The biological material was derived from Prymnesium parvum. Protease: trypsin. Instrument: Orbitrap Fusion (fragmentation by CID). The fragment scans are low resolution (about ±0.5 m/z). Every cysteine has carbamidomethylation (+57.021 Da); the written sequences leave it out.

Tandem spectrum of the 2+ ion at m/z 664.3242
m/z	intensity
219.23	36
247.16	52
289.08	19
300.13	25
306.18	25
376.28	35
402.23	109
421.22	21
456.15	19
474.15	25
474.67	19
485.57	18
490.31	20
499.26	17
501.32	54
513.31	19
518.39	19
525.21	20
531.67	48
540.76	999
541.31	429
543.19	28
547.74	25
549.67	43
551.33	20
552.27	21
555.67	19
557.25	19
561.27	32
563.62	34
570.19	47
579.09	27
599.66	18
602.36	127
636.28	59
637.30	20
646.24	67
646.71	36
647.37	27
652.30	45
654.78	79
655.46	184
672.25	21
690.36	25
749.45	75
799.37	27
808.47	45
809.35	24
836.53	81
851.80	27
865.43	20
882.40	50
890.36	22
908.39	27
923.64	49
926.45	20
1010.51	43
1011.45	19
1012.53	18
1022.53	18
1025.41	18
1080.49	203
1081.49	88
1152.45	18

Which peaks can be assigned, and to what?
655.46: p-H2O++
602.36: y5
402.23: y3
836.53: y7
749.45: y6
501.32: y4
923.64: y8
1010.51: y9
579.09: b6
908.39: b9-H2O
799.37: a8
300.13: b3-H2O
474.15: b5-H2O
926.45: b9
1011.45: y9 isotope

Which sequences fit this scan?
STESSSFTVNLR - 99%

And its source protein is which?
alanine--glyoxylate transaminase (AB1Y20_022854, A0AB34JE10), residues 260 to 271.

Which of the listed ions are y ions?
y3, y4, y5, y6, y7, y8 and y9.

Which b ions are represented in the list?
b6 and b9.